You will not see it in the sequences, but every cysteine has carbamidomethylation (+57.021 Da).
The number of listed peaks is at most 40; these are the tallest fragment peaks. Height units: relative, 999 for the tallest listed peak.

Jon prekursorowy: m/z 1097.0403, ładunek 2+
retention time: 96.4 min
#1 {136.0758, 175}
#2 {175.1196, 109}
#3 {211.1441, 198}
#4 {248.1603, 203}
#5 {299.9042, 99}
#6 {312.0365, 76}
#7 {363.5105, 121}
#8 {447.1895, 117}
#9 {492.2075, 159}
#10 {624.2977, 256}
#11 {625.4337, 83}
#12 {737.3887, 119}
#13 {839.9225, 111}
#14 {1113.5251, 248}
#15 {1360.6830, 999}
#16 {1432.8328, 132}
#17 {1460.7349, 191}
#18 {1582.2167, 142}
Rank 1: AAADYLEVPLYSYLGGFN(deam)TK
Match confidence: 0.90
Molecular formula: C103H149N21O32
Calculated mass: 2192.0678 Da
Error: -0.8 ppm
Intensity explained: 60%
Backbone bonds with an ion: 5 of 19
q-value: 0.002
Observed mass: 2192.066 Da
Order taken from the database: A1-Y5, L6-V8, P9-Y13, G15-N18, T19-K20
Explained peaks: 248.1603 -> y2, 624.2977 -> y6, 737.3887 -> y7, 1360.6830 -> y12, 492.2075 -> b5, 211.1441 -> internal PL, 136.0758 -> immonium Y

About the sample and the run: The digestion used trypsin. MS used: Q Exactive.